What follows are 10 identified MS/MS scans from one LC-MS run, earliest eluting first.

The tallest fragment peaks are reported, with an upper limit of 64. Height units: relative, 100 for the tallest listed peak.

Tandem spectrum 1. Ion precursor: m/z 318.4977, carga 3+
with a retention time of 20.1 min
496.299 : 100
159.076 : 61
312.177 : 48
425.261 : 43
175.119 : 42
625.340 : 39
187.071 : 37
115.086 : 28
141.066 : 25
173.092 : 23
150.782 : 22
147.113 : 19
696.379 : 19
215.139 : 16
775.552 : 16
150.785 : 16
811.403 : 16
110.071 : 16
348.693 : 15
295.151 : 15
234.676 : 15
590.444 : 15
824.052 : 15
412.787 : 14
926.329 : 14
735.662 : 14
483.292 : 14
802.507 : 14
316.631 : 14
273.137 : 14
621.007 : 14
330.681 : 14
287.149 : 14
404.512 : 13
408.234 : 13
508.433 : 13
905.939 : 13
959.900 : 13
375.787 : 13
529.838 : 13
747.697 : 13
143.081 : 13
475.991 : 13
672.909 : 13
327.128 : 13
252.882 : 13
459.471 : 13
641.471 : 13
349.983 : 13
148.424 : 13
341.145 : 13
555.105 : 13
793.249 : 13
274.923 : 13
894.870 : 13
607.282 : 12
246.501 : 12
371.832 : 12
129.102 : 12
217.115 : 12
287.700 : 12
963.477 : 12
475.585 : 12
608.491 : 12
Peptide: AADAEALHR (99%)
Explained intensity: 34%; Cleavages seen: 7 of 8; Residues whose order the peaks leave open: none
Fragment matches: {"imm. H": 110.071, "a(2)": 115.086, "b(2)": 143.081, "y(1)": 175.119, "y(2)-NH3": 295.151, "y(2)": 312.177, "y(6)++": 348.693, "y(3)-NH3": 408.234, "y(3)": 425.261, "y(4)": 496.299, "y(5)": 625.340, "y(6)": 696.379, "y(7)": 811.403}

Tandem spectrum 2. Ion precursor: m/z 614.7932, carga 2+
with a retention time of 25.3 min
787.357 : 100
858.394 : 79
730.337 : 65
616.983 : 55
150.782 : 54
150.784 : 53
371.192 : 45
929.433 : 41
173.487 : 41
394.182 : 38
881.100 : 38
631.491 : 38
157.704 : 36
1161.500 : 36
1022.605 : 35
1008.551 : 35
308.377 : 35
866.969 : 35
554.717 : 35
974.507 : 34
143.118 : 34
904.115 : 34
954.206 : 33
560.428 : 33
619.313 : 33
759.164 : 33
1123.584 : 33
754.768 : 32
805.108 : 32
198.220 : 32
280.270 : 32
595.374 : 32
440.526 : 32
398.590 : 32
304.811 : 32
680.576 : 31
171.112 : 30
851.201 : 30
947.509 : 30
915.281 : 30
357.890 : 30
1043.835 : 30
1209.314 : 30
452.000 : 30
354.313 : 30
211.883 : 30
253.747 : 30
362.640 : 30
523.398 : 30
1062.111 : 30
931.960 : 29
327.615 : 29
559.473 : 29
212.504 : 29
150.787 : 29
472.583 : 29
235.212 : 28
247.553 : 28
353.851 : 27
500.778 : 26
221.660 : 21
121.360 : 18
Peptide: VAEAAGPAEEER (90%)
Explained intensity: 20%; Cleavages seen: 5 of 11; Residues whose order the peaks leave open: V1-A2, P7-R12
Fragment matches: {"a(2)": 143.118, "b(2)": 171.112, "b(4)": 371.192, "y(7)++": 394.182, "y(6)": 730.337, "y(7)": 787.357, "y(8)": 858.394, "y(9)": 929.433}

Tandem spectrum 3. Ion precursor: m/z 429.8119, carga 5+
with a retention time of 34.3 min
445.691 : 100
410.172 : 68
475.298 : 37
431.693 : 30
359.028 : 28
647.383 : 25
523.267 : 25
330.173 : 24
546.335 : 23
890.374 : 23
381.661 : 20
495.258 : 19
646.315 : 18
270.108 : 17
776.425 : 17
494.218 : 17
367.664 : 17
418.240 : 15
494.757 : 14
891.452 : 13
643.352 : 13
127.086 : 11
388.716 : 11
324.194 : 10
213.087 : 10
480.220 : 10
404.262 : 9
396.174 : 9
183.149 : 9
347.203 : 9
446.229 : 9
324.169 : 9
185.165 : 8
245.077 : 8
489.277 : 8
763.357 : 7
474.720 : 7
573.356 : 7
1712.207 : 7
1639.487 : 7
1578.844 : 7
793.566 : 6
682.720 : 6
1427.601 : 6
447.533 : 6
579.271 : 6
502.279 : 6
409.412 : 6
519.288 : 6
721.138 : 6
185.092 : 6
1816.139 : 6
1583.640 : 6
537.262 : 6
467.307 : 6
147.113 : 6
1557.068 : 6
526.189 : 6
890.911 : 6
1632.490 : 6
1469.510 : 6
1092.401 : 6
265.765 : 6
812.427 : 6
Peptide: ADSHDVHGAPLGPDETAATRK (99%)
Explained intensity: 58%; Cleavages seen: 14 of 20; Residues whose order the peaks leave open: A1-D5, V6-H7, T19-R20
Fragment matches: {"y(1)": 147.113, "int. PD-CO": 185.092, "int. PD": 213.087, "int. DE": 245.077, "int. GPD": 270.108, "y(6)++": 324.194, "y(9)+++": 330.173, "b(7)++": 381.661, "y(7)++": 388.716, "y(3)": 404.262, "b(8)++": 410.172, "b(9)++": 445.691, "y(8)++": 446.229, "y(4)": 475.298, "b(10)++": 494.218, "y(9)++": 494.757, "y(10)++": 523.267, "b(5)": 526.189, "y(5)": 546.335, "b(12)++": 579.271, "y(6)": 647.383, "y(7)": 776.425, "b(9)": 890.374, "y(8)": 891.452}

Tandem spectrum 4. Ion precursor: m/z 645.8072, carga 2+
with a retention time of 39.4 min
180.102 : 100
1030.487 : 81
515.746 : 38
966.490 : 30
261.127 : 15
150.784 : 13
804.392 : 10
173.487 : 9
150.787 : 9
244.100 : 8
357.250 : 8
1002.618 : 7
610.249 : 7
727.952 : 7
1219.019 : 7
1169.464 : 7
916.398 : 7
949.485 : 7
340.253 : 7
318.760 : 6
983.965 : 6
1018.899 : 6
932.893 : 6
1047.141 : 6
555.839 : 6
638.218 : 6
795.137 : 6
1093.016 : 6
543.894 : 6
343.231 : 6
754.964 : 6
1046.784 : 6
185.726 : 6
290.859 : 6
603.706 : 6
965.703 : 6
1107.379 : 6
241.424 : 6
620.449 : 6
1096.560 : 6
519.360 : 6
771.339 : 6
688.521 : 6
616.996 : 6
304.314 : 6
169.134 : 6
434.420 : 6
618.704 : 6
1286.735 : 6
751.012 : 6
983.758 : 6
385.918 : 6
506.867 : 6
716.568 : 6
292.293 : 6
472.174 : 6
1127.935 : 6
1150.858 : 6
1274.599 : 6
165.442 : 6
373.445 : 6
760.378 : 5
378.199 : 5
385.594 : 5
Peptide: LM[Oxidation]PEGENM[Oxidation]PLK (90%)
Explained intensity: 28%; Cleavages seen: 3 of 10; Residues whose order the peaks leave open: L1-M2, P3-E4, G5-M8, P9-K11
Fragment matches: {"b(2)": 261.127, "y(3)": 357.250, "y(9)++": 515.746, "y(7)": 804.392, "y(9)-CH4SO": 966.490, "y(9)": 1030.487}

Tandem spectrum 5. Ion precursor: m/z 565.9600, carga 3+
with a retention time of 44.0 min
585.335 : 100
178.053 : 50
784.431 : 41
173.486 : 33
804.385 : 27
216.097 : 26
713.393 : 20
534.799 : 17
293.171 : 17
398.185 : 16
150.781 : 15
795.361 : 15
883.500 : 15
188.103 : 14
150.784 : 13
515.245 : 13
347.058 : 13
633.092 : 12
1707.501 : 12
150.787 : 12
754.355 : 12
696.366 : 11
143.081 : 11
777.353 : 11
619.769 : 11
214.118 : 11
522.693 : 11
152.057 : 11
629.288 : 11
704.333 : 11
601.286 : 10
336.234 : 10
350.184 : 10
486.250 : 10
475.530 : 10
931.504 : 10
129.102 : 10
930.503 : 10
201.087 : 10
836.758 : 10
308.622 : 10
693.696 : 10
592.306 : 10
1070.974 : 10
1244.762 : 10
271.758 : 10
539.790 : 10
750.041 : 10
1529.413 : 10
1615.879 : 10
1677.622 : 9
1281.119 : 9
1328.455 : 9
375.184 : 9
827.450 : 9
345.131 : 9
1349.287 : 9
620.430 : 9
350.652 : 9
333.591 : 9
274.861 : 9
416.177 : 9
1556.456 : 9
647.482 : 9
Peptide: NTAEVNPSVAQPAAAGAK (90%)
Explained intensity: 34%; Cleavages seen: 8 of 17; Residues whose order the peaks leave open: N1-T2, A3-E4, P7-S8, P12-K18
Fragment matches: {"y(1)-H2O": 129.102, "a(2)": 188.103, "int. AAA": 214.118, "b(2)": 216.097, "y(7)++": 293.171, "b(4)": 416.177, "b(5)": 515.245, "y(7)": 585.335, "b(6)": 629.288, "y(8)-NH3": 696.366, "y(8)": 713.393, "y(9)": 784.431, "b(8)-H2O": 795.361, "y(10)": 883.500}

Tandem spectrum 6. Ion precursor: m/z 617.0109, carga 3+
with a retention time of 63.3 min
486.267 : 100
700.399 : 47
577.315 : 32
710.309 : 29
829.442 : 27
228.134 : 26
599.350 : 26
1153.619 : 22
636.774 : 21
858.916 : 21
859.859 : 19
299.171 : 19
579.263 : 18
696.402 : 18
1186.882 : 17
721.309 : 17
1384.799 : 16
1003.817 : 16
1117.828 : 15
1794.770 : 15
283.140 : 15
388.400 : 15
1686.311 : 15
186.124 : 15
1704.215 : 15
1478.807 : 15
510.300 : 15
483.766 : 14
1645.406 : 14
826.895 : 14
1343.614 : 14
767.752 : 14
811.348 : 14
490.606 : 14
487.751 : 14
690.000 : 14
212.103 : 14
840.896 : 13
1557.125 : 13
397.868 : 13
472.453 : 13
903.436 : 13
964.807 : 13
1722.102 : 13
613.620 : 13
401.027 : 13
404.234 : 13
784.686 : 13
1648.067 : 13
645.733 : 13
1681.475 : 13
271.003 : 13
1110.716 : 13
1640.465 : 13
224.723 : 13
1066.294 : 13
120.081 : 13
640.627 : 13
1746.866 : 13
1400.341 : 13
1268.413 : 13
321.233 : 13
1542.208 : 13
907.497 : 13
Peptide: GKLPATQPGGLETLPNAGK (90%)
Explained intensity: 32%; Cleavages seen: 7 of 18; Residues whose order the peaks leave open: G1-K2, L3-Q7, P8-G10, P15-K19
Fragment matches: {"b(2)": 186.124, "int. PGG": 212.103, "int. GGL": 228.134, "int. QPG": 283.140, "y(5)": 486.267, "y(12)++": 577.315, "y(6)": 599.350, "b(7)": 696.402, "y(7)": 700.399, "y(8)": 829.442, "b(10)": 907.497, "y(12)": 1153.619}

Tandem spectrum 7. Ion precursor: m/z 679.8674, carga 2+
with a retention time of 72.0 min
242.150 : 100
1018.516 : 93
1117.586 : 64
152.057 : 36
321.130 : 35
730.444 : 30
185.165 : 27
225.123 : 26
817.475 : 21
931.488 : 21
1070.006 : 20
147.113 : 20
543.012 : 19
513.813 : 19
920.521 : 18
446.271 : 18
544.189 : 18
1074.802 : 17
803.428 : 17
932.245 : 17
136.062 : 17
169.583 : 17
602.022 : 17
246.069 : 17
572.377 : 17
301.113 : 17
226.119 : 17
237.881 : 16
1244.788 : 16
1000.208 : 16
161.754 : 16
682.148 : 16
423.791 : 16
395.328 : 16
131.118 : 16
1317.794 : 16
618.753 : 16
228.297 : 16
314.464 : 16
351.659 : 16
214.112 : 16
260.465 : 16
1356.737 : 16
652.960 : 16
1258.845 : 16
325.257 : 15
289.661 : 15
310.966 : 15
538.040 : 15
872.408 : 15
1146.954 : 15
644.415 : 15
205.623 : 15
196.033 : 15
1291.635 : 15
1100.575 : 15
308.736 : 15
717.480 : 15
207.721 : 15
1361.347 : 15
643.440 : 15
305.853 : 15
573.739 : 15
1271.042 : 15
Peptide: LQVSQDELLSAR (90%)
Explained intensity: 26%; Cleavages seen: 5 of 11; Residues whose order the peaks leave open: L1-Q2, D6-L8, L9-R12
Fragment matches: {"b(2)-NH3": 225.123, "b(2)": 242.150, "y(4)": 446.271, "y(7)": 803.428, "y(8)": 931.488, "y(9)": 1018.516, "y(10)": 1117.586}

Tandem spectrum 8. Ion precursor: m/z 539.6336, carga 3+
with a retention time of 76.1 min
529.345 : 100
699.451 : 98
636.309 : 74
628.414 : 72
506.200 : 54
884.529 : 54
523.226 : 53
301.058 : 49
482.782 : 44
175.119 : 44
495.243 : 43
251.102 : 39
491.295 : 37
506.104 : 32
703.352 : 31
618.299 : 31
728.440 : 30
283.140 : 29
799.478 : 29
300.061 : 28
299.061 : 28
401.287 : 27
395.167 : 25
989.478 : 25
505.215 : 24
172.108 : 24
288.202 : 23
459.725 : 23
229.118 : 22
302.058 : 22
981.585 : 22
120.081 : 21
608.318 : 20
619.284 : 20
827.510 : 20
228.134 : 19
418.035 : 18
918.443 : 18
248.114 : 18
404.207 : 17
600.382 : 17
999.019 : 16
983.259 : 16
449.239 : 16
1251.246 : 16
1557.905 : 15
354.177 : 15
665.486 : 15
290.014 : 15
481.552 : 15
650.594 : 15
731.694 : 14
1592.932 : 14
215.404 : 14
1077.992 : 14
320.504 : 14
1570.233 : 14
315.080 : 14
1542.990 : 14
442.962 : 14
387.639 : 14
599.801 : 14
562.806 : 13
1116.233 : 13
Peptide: QHEQLPGQAVQLLR (99%)
Explained intensity: 60%; Cleavages seen: 11 of 13; Residues whose order the peaks leave open: Q1-E3
Fragment matches: {"y(1)": 175.119, "int. VQ": 228.134, "b(2)-H2O": 248.114, "int. PGQ": 283.140, "y(2)": 288.202, "int. PGQA": 354.177, "b(3)": 395.167, "y(3)": 401.287, "b(8)++": 459.725, "y(9)-NH3++": 482.782, "y(9)++": 491.295, "b(9)++": 495.243, "b(4)-H2O": 505.215, "b(4)-NH3": 506.200, "b(4)": 523.226, "y(4)": 529.345, "b(11)-H2O++": 599.801, "a(5)": 608.318, "b(5)-H2O": 618.299, "b(5)-NH3": 619.284, "y(5)": 628.414, "b(5)": 636.309, "y(6)": 699.451, "y(7)": 827.510, "y(8)": 884.529, "b(8)": 918.443, "y(9)": 981.585, "b(9)": 989.478}

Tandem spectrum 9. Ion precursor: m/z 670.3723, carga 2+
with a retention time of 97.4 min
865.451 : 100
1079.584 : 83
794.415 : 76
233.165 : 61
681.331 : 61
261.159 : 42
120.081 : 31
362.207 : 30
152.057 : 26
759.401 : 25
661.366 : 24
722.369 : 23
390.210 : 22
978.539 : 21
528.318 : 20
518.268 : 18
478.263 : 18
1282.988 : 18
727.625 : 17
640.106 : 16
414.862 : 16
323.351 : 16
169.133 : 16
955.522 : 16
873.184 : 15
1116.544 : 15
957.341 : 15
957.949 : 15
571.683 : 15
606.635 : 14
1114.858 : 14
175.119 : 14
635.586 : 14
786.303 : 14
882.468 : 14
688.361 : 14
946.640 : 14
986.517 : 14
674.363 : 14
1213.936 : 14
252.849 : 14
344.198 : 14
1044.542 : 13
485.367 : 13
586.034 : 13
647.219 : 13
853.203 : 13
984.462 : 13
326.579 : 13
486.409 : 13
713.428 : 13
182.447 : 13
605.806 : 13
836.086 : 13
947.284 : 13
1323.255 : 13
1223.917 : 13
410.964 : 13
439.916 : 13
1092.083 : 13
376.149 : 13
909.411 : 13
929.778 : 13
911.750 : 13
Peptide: FLTLALYQGASR (99%)
Explained intensity: 46%; Cleavages seen: 8 of 11; Residues whose order the peaks leave open: F1-L2, G9-S11
Fragment matches: {"imm. F": 120.081, "y(1)": 175.119, "a(2)": 233.165, "b(2)": 261.159, "b(3)-H2O": 344.198, "b(3)": 362.207, "y(4)": 390.210, "y(5)": 518.268, "b(5)-H2O": 528.318, "parent-H2O++": 661.366, "y(6)": 681.331, "y(7)": 794.415, "y(8)": 865.451, "y(9)": 978.539, "y(10)": 1079.584}

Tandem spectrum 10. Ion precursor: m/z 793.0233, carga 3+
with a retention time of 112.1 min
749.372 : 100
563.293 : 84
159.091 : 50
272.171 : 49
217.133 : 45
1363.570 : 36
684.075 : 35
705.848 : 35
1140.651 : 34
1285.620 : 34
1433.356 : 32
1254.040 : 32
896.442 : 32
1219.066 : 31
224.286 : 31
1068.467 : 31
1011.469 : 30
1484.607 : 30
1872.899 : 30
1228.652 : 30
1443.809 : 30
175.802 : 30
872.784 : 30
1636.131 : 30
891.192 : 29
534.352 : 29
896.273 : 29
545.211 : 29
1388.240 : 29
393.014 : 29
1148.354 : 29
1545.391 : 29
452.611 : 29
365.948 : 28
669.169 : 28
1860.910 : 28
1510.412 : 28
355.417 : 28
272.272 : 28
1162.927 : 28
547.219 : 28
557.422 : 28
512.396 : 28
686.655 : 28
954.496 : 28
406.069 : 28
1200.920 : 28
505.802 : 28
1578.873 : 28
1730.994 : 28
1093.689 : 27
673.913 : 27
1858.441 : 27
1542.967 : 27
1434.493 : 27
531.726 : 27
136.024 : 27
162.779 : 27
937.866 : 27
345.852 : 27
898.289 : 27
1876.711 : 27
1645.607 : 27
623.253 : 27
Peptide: GVWSPEETPYGYDFWYQPR (90%)
Explained intensity: 17%; Cleavages seen: 5 of 18; Residues whose order the peaks leave open: G1-Y12, Y16-Q17, P18-R19
Fragment matches: {"imm. W": 159.091, "y(2)": 272.171, "y(4)": 563.293, "y(5)": 749.372, "y(6)": 896.442, "y(7)": 1011.469}

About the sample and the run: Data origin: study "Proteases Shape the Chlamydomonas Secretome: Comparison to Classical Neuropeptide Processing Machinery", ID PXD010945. The sample analysed here came from Chlamydomonas reinhardtii. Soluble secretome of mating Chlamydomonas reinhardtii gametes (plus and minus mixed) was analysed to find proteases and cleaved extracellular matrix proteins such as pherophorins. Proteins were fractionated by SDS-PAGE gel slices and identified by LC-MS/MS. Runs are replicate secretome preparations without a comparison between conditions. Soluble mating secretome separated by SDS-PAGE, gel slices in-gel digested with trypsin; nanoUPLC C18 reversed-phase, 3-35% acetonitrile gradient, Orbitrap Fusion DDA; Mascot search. Conditions of this sample: material: soluble secretome of mating gametes; extract: SDS-PAGE gel slice, tryptic digest. The digesting enzyme was trypsin. What were the spectra measured on? Orbitrap Fusion.